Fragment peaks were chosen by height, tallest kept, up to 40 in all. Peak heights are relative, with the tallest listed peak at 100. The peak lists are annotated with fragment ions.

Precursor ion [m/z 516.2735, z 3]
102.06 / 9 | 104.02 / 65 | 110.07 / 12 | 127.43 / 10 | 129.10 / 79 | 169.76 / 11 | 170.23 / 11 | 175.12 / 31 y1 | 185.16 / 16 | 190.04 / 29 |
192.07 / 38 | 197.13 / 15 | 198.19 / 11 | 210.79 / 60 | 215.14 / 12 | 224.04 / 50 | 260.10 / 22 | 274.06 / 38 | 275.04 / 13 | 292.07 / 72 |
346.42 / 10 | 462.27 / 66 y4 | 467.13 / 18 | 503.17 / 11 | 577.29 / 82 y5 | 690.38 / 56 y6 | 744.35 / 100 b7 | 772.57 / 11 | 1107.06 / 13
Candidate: KIASDNDILDSISR
Confidence in the match: good
Chemical formula: C64H111N19O25
Theoretical neutral mass: 1545.7999 Da
Precursor mass error: -0.8 ppm
Explained intensity: 34%
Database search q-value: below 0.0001

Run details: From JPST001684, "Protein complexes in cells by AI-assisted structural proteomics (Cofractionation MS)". Organism of origin: Bacillus subtilis subsp. subtilis str. 168. The sample: strain: 168. Digest: trypsin. The mass spectrometer was Q Exactive.